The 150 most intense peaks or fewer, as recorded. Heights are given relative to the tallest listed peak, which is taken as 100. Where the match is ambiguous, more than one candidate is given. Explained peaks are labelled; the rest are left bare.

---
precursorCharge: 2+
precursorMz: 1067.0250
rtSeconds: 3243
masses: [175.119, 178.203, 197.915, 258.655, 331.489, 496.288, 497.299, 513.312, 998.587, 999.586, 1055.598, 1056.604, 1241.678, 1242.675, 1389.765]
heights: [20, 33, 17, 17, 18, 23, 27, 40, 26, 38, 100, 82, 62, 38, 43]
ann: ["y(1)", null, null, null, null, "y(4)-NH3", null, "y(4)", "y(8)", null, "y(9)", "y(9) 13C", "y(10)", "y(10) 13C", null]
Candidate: VDAEDNTFWGPFIQPQIR (probable, 90%)
Formula: C98H141N25O29
Calculated mass: 2132.0327 Da
Matched intensity: 67%
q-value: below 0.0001
Taxon: Saccharomyces cerevisiae
Stretches of unproven order: V1-F8, P11-Q14, P15-I17

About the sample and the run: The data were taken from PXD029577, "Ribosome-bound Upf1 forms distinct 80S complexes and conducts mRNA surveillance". Taxonomy: Saccharomyces cerevisiae. The study asks when and how the nonsense-mediated mRNA decay factors Upf1, Upf2 and Upf3 associate with ribosomes in yeast. FLAG-tagged wild-type and mutant Upf proteins were immunopurified with their bound ribosomes, and the input and immunopurified ribosome fractions were analysed by mass spectrometry. Biological triplicates of each strain were measured in technical triplicate. Conditions of this sample: method: Orbitrap Fusion Lumos, C-terminal FLAG tag dataset. For digestion, trypsin was used.